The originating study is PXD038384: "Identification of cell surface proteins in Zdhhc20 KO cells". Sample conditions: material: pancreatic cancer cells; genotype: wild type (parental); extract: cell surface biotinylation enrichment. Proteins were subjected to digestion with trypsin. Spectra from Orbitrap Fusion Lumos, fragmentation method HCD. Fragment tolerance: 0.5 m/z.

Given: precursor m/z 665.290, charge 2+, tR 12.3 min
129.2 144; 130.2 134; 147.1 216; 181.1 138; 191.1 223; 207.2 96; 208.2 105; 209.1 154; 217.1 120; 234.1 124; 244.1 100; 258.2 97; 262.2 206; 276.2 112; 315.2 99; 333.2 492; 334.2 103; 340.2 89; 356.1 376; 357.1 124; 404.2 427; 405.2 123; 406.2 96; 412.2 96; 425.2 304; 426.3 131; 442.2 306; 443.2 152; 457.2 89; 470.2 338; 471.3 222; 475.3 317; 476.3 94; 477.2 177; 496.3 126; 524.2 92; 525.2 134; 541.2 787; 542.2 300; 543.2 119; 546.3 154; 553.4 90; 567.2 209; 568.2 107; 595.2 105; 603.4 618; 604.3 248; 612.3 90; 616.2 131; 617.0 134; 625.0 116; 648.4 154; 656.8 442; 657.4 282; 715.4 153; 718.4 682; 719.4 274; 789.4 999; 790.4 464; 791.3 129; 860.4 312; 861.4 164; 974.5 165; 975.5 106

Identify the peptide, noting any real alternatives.
(pyro)-QPM(ox)NAADGAAAGEK (prob. 99%)

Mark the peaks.
147.1 -> y1+, 276.2 -> y2+, 333.2 -> y3+, 404.2 -> y4+, 475.3 -> y5+, 546.3 -> y6+, 603.4 -> y7+, 718.4 -> y8+, 789.4 -> y9+, 860.4 -> y10+, 974.5 -> y11+, 209.1 -> b2+, 356.1 -> b3+, 470.2 -> b4+, 541.2 -> b5+, 612.3 -> b6+, 129.2 -> y1-H2O+, 258.2 -> y2-H2O+, 191.1 -> b2-H2O+, 524.2 -> b5-NH3+, 595.2 -> b6-NH3+, 181.1 -> a2+, 442.2 -> a4+, 656.8 -> precursor-H2O++, 357.1 -> b3+ isotope, 405.2 -> y4+ isotope, 476.3 -> y5+ isotope, 542.2 -> b5+ isotope, 604.3 -> y7+ isotope, 719.4 -> y8+ isotope, 790.4 -> y9+ isotope, 861.4 -> y10+ isotope, 975.5 -> y11+ isotope